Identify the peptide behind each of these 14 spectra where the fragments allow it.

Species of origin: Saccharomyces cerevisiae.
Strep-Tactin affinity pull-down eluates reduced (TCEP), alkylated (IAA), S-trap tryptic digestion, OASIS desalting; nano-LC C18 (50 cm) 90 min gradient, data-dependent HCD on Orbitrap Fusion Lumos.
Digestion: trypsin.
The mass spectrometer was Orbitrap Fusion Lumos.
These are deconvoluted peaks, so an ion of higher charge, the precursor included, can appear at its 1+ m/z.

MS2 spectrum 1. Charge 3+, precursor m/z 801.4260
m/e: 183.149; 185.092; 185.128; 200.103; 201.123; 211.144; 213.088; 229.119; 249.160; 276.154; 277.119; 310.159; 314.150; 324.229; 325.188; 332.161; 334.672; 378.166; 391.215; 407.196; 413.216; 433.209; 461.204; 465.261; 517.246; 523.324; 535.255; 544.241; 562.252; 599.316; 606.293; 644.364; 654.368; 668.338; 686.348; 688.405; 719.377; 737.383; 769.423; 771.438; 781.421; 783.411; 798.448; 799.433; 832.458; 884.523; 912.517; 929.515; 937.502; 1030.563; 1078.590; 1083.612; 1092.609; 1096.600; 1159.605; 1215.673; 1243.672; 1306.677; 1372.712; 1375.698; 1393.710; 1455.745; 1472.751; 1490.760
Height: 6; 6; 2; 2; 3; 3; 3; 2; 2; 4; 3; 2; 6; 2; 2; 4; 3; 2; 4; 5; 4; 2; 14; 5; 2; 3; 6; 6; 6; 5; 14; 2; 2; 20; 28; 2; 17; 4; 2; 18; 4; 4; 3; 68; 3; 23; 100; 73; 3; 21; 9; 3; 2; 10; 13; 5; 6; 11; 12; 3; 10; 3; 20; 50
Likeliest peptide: [Formyl]-RLDSVSILPSFETPILAQMEK
Probability correct: 80%
Marked peaks: 276.154: y2 | 407.196: y3 | 535.255: y4 | 606.293: y5 | 719.377: y6 | 832.458: y7 | 929.515: y8 | 465.261: y8^2 | 1030.563: y9 | 1159.605: y10 | 1306.677: y11 | 1393.710: y12 | 1490.760: y13 | 413.216: b3 | 599.316: b5 | 686.348: b6 | 799.433: b7 | 912.517: b8 | 1096.600: b10 | 1243.672: b11 | 1372.712: b12 | 737.383: b13^2 | 517.246: y4-H2O | 1375.698: y12-H2O | 1472.751: y13-H2O | 668.338: b6-H2O | 334.672: b6-H2O^2 | 781.421: b7-H2O | 391.215: b7-H2O^2 | 1078.590: b10-H2O | 1455.745: b13-H2O | 771.438: a7 | 884.523: a8 | 1215.673: a11 | 183.149: int(LP-CO) | 185.092: int(PS) | 185.128: int(LA) | 200.103: int(AQ) | 201.123: int(SI) | 211.144: int(LP) | 229.119: int(LD) | 277.119: int(FE) | 314.150: int(PSF-H2O) | 324.229: int(ILP) | 332.161: int(PSF) | 378.166: int(FET) | 461.204: int(PSFE) | 523.324: int(PILAQ) | 562.252: int(PSFET) | 654.368: int(PILAQM)

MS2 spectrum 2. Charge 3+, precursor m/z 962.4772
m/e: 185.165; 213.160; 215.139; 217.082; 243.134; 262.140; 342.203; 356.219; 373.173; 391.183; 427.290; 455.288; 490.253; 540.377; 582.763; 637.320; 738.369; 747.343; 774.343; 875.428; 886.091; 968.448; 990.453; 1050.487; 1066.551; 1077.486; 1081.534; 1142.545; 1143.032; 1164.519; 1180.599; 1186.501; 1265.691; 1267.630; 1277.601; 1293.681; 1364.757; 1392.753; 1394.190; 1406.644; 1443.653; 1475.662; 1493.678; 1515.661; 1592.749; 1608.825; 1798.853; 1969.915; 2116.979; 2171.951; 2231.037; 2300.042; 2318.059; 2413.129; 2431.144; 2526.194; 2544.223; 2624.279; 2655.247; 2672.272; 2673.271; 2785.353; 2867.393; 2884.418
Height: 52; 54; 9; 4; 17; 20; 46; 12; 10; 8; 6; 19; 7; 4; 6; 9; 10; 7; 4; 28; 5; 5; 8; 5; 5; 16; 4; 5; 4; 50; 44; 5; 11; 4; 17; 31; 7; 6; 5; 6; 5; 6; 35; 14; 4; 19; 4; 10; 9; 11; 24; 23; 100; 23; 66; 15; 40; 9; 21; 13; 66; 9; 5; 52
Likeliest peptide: none found

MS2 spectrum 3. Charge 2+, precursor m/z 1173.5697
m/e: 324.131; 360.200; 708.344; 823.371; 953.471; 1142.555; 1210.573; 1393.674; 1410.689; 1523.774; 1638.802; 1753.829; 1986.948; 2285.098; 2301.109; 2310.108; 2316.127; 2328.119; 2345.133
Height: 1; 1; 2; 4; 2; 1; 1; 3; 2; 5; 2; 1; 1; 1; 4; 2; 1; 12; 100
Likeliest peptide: [Formyl]-TGHIRDDISIQEYLTSEANR
Probability correct: 40%
Marked peaks: 360.200: y3 | 953.471: y8 | 1210.573: y10 | 1410.689: y12 | 1523.774: y13 | 1638.802: y14 | 1753.829: y15 | 324.131: b3 | 708.344: b6 | 823.371: b7 | 1393.674: b12 | 1986.948: b17

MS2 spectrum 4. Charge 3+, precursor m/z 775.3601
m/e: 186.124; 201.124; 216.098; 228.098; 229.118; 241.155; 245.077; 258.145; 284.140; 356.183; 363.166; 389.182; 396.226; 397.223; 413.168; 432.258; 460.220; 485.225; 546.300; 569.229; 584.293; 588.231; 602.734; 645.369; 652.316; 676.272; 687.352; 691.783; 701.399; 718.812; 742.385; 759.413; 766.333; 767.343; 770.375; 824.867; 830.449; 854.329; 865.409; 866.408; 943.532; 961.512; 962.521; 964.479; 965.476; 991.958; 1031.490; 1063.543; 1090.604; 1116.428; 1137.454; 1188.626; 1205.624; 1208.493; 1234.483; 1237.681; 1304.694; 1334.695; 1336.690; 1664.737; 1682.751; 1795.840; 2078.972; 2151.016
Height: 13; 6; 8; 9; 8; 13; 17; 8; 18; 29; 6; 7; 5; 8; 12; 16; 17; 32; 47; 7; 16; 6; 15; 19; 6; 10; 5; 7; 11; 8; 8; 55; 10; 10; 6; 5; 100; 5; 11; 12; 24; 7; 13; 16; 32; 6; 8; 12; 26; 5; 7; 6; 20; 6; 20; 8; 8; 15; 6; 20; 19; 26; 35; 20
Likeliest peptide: no peptide assigned

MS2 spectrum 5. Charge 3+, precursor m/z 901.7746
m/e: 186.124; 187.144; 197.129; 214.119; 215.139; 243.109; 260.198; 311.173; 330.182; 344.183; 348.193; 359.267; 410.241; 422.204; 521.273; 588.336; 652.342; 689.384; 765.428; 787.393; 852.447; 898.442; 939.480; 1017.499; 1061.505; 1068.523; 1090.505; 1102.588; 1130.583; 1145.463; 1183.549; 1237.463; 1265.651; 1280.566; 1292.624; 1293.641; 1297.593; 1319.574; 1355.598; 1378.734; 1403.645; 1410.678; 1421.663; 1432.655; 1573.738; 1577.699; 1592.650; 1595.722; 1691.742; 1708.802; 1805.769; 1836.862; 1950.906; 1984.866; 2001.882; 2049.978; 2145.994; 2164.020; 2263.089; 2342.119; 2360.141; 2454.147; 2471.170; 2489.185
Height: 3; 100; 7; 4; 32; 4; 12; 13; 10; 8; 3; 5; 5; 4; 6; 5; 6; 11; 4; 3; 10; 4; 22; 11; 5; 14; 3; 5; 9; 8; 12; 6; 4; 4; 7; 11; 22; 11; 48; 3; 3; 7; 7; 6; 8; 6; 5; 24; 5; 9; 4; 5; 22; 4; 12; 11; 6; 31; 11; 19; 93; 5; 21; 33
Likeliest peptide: none found

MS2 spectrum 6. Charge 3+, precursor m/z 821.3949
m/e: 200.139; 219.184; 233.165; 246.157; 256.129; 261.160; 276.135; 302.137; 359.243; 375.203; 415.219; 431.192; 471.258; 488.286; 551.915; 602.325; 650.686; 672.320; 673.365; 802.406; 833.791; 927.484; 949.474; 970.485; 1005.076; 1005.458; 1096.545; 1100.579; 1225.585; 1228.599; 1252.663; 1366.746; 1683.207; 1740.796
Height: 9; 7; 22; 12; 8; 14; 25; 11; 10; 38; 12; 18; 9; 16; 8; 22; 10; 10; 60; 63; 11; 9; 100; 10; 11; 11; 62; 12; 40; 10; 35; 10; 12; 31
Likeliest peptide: LFNLFSPAEAM[Oxidation]EFFEANEIAR
Probability correct: 98%
Marked peaks: 246.157: y2 | 359.243: y3 | 602.325: y5 | 673.365: y6 | 802.406: y7 | 949.474: y8 | 1096.545: y9 | 1225.585: y10 | 1740.796: y15 | 261.160: b2 | 375.203: b3 | 488.286: b4 | 471.258: b4-NH3 | 233.165: a2 | 256.129: int(SPA)

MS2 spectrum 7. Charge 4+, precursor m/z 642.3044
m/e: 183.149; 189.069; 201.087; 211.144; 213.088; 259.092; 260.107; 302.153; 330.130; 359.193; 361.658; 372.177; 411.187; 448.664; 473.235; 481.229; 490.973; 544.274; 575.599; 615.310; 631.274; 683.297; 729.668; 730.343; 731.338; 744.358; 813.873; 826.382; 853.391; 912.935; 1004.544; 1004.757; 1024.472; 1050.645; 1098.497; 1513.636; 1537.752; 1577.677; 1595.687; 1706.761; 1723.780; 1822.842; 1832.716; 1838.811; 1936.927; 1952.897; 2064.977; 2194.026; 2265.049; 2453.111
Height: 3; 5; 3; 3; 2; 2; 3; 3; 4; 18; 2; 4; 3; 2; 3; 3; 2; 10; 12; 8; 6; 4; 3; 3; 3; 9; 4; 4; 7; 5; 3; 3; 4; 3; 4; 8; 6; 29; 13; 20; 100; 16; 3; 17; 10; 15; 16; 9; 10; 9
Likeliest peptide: IGMAEEIVPLFQVAWNDAANPDK, carrying a calcium ion in place of two protons (+37.947 Da) at an undetermined site
Probability correct: 90%
Marked peaks: 359.193: y3 | 473.235: y4 | 544.274: y5 | 615.310: y6 | 1513.636: y13 | 813.873: y14^2 | 1723.780: y15 | 1822.842: y16 | 2064.977: y18 | 2194.026: y19 | 2265.049: y20 | 2453.111: y22 | 302.153: b3 | 631.274: b6 | 744.358: b7 | 1706.761: y15-NH3 | 853.391: y15-H2O^2 | 1024.472: y18-NH3^2 | 183.149: int(PL-CO) | 189.069: int(GM) | 201.087: int(AE) | 211.144: int(PL) | 213.088: int(PD) | 259.092: int(EE) | 260.107: int(GMA) | 330.130: int(AEE) | 372.177: int(EEI)

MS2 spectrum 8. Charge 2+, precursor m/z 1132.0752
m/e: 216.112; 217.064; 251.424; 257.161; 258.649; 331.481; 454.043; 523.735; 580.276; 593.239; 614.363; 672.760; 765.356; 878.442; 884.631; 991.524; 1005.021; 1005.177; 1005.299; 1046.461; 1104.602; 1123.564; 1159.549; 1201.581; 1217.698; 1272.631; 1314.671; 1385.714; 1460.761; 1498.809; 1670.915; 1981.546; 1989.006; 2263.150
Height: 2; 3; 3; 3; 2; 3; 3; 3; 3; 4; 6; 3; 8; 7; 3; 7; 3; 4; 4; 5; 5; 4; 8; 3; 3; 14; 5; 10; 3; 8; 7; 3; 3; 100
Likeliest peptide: M[Oxidation]S[Dehydrated]FTQPINEILILNDNFQK
Probability correct: 65%
Close rivals: M[Oxidation]SFT[Dehydrated]QPINEILILNDNFQK - 20%
Localization is not certain.
Marked peaks (first sequence): 765.356: y6 | 878.442: y7 | 991.524: y8 | 1104.602: y9 | 1217.698: y10 | 1460.761: y12 | 1670.915: y14 | 217.064: b2 | 593.239: b5 | 1046.461: b9 | 1159.549: b10 | 1272.631: b11 | 1385.714: b12 | 1498.809: b13 | 1989.006: b17 | 257.161: y2-H2O | 1123.564: p-NH3^2 | 2263.150: p

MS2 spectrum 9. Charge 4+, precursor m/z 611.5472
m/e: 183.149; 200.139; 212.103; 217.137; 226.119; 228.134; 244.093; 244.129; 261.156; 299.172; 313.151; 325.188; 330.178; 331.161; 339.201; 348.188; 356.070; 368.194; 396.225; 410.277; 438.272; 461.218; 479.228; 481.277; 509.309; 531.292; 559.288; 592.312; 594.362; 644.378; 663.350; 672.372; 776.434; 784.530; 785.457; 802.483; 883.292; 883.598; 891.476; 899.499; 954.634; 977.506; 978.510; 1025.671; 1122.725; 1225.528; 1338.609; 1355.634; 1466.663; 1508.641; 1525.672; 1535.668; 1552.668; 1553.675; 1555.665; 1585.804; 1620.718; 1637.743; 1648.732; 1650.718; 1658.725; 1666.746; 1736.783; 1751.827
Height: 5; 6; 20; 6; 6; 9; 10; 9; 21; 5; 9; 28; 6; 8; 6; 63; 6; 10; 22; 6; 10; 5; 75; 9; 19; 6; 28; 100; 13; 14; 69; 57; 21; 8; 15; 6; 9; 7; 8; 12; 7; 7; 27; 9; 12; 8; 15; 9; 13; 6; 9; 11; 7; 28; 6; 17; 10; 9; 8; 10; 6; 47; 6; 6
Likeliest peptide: IPNLAYINWNDQSNLALMSNK, carrying an aluminium ion in place of three protons (+23.958 Da) at an undetermined site
Probability correct: 90%
Marked peaks: 261.156: y2 | 348.188: y3 | 479.228: y4 | 592.312: y5 | 663.350: y6 | 776.434: y7 | 977.506: y9 | 1658.725: y14 | 325.188: b3 | 438.272: b4 | 509.309: b5 | 672.372: b6 | 785.457: b7 | 899.499: b8 | 1338.609: b11 | 1466.663: b12 | 244.129: y2-NH3 | 330.178: y3-H2O | 331.161: y3-NH3 | 461.218: y4-H2O | 1650.718: b14-NH3 | 183.149: a2 | 410.277: a4 | 644.378: a6 | 200.139: int(NL-CO) | 212.103: int(PN) | 228.134: int(NL) | 299.172: int(NLA) | 396.225: int(PNLA) | 559.288: int(PNLAY)

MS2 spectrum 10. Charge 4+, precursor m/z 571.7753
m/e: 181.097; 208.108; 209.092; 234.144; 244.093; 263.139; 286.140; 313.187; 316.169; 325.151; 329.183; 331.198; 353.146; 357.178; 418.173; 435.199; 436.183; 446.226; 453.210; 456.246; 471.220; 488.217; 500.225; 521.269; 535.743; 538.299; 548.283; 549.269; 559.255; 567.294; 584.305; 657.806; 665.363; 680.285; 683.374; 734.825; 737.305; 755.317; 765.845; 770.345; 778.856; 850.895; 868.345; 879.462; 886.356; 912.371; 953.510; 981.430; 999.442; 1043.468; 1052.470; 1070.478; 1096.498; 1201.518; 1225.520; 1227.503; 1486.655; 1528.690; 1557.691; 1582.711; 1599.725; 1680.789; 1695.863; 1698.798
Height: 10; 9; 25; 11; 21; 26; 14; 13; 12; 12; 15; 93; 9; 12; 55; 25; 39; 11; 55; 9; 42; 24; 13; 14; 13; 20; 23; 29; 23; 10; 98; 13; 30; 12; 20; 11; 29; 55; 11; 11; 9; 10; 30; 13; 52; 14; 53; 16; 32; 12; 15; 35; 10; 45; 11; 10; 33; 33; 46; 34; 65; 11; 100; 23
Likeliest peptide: QPGSTIVAGDIMAIMTLDDPSK, carrying an aluminium ion in place of three protons (+23.958 Da) at an undetermined site
Probability correct: 40%
Marked peaks: 234.144: y2 | 331.198: y3 | 446.226: y4 | 1043.468: y9 | 765.845: y14^2 | 850.895: y16^2 | 471.220: b5 | 584.305: b6 | 683.374: b7 | 313.187: y3-H2O | 680.285: y6-H2O | 912.371: y8-H2O | 1096.498: y10-H2O | 208.108: b2-H2O | 209.092: b2-NH3 | 353.146: b4-NH3 | 453.210: b5-H2O | 665.363: b7-H2O | 244.093: int(AGD) | 286.140: int(GDI) | 316.169: int(IMA) | 357.178: int(AGDI) | 456.246: int(PGSTI)

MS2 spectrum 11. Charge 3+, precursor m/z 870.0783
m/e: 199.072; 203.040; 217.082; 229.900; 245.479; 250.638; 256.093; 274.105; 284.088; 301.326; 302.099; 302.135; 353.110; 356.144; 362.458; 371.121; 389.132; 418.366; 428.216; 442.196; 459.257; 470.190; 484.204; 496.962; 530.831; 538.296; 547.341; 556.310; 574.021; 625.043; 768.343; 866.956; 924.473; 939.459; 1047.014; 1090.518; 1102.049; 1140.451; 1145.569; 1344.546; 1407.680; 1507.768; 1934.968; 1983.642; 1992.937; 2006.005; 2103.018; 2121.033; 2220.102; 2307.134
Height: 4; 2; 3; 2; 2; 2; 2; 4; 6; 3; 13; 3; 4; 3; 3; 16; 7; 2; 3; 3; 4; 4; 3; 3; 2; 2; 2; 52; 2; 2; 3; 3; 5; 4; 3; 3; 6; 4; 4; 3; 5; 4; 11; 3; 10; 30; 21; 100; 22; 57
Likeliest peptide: DGESVDASDLLVVLEEETLPPSQK, carrying a calcium ion in place of two protons (+37.947 Da) at an undetermined site
Probability correct: 40%
Marked peaks: 459.257: y4 | 556.310: y5 | 1407.680: y12 | 866.956: y15^2 | 924.473: y16^2 | 1934.968: y17 | 2006.005: y18 | 2121.033: y19 | 2220.102: y20 | 2307.134: y21 | 302.099: b3 | 389.132: b4 | 538.296: y5-H2O | 2103.018: y19-H2O | 1102.049: y20-NH3^2 | 284.088: b3-H2O | 371.121: b4-H2O | 470.190: b5-H2O | 274.105: a3 | 199.072: int(ES-H2O) | 217.082: int(ES) | 302.135: int(SVD)

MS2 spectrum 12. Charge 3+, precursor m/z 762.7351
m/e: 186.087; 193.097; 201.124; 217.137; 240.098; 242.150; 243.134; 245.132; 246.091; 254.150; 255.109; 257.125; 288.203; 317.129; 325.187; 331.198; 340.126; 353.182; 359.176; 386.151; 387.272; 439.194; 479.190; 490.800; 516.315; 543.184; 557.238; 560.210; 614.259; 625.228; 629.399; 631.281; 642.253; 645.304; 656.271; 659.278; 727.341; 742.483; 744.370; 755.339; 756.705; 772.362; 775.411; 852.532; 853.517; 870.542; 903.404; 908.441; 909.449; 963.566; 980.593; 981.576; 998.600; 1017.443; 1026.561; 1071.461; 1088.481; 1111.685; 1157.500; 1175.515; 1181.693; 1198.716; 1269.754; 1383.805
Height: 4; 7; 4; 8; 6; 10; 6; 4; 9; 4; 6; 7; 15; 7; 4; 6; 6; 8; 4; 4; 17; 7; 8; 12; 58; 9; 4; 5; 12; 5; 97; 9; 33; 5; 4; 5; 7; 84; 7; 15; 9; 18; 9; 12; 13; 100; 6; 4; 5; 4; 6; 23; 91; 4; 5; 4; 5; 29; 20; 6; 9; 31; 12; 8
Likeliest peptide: GYD[Dehydrated]NQVIMNASLQQLIEVLR
Probability correct: 85%
Marked peaks: 288.203: y2 | 387.272: y3 | 516.315: y4 | 629.399: y5 | 742.483: y6 | 870.542: y7 | 998.600: y8 | 1111.685: y9 | 1198.716: y10 | 1269.754: y11 | 1383.805: y12 | 560.210: b5 | 659.278: b6 | 772.362: b7 | 903.404: b8 | 1017.443: b9 | 1088.481: b10 | 1175.515: b11 | 852.532: y7-H2O | 853.517: y7-NH3 | 980.593: y8-H2O | 981.576: y8-NH3 | 490.800: y8-H2O^2 | 1181.693: y10-NH3 | 543.184: b5-NH3 | 642.253: b6-NH3 | 755.339: b7-NH3 | 1071.461: b10-NH3 | 1157.500: b11-H2O | 193.097: a2 | 631.281: a6 | 744.370: a7 | 186.087: int(NA) | 201.124: int(SL) | 217.137: int(IM-CO) | 242.150: int(LQ) | 243.134: int(IE) | 245.132: int(IM) | 246.091: int(MN) | 257.125: int(QQ) | 317.129: int(MNA) | 340.126: int(D[Dehydrated]NQ) | 359.176: int(IMN) | 439.194: int(D[Dehydrated]NQV)

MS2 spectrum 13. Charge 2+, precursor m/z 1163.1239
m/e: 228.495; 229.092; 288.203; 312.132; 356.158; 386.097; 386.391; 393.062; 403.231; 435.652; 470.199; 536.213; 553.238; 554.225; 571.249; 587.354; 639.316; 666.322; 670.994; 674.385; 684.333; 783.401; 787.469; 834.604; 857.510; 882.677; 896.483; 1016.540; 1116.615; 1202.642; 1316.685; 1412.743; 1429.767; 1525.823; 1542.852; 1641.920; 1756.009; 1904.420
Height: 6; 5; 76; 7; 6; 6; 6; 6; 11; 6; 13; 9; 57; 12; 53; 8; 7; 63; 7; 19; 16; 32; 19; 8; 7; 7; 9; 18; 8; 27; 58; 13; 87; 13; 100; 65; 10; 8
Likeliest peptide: [Formyl]-NVNNTLVILNSVNDLSALDLR
Probability correct: 85%
Marked peaks: 288.203: y2 | 403.231: y3 | 587.354: y5 | 674.385: y6 | 787.469: y7 | 1016.540: y9 | 1202.642: y11 | 1316.685: y12 | 1429.767: y13 | 1542.852: y14 | 1641.920: y15 | 356.158: b3 | 470.199: b4 | 571.249: b5 | 684.333: b6 | 783.401: b7 | 896.483: b8 | 1412.743: y13-NH3 | 1525.823: y14-NH3 | 553.238: b5-H2O | 554.225: b5-NH3 | 666.322: b6-H2O | 229.092: int(NN)

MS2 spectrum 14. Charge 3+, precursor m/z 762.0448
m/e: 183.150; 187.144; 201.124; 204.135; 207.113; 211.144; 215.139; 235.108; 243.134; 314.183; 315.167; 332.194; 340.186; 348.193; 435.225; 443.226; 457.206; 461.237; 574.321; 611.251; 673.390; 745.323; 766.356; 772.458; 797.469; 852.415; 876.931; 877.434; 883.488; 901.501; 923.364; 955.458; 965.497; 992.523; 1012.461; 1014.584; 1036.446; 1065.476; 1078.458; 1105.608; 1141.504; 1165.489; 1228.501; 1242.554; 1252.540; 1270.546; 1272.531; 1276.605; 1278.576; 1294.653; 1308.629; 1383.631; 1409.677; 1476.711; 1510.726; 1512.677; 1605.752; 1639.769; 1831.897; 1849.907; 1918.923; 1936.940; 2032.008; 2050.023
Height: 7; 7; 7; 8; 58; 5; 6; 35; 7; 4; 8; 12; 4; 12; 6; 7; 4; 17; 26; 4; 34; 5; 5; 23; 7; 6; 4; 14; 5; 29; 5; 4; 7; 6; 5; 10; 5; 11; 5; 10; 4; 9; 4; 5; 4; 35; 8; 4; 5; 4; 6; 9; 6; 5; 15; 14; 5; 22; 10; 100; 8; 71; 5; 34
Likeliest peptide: SFLSPLETDEEIEVVIEQGK plus a sodium ion in place of a proton (+21.982 Da), site not determined
Probability correct: 90%
Marked peaks: 204.135: y2 | 332.194: y3 | 461.237: y4 | 574.321: y5 | 673.390: y6 | 772.458: y7 | 901.501: y8 | 1014.584: y9 | 1294.653: y11 | 1409.677: y12 | 1510.726: y13 | 1639.769: y14 | 876.931: y15^2 | 1849.907: y16 | 1936.940: y17 | 2050.023: y18 | 235.108: b2 | 348.193: b3 | 435.225: b4 | 1141.504: b10 | 1270.546: b11 | 1383.631: b12 | 1512.677: b13 | 314.183: y3-H2O | 315.167: y3-NH3 | 443.226: y4-H2O | 883.488: y8-H2O | 1831.897: y16-H2O | 1918.923: y17-H2O | 2032.008: y18-H2O | 1252.540: b11-H2O | 207.113: a2 | 1242.554: a11 | 183.150: int(PL-CO) | 201.124: int(LS) | 211.144: int(PL) | 215.139: int(LE-CO) | 243.134: int(LE) | 340.186: int(PLE)